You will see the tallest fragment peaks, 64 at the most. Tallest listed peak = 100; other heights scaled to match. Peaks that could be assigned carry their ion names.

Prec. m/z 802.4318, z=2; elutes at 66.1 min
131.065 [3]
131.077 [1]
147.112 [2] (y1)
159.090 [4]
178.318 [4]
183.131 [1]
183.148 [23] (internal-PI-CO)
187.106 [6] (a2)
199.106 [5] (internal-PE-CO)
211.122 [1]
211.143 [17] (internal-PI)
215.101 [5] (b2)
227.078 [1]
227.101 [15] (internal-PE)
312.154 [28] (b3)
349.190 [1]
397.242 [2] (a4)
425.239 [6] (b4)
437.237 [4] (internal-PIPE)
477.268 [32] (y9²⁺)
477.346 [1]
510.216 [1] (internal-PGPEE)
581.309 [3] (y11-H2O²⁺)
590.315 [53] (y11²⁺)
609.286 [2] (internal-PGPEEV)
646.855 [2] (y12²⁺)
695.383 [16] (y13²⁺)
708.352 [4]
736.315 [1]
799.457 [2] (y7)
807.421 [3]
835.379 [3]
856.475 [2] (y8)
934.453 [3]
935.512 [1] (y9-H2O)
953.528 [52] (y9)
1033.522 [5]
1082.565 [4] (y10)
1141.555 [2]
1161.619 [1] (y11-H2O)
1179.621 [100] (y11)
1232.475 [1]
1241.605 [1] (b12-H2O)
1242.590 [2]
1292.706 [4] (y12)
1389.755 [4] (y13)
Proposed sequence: DVPIPEPGPEEVVVK
ID confidence: firm
Modified residues: none | Molecular formula: C73H118N16O24 | Precursor error: -0.9 ppm | Intensity explained: 91%

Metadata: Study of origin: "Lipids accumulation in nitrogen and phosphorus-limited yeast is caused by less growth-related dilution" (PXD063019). The study covers Yarrowia lipolytica and Rhodotorula toruloides. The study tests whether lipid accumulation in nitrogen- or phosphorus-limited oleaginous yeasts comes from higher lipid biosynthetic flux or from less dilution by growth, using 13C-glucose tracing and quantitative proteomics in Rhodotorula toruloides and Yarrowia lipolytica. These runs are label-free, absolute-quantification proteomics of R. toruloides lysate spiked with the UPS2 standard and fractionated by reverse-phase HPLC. The digest was prepared with trypsin. Acquired with HCD fragmentation.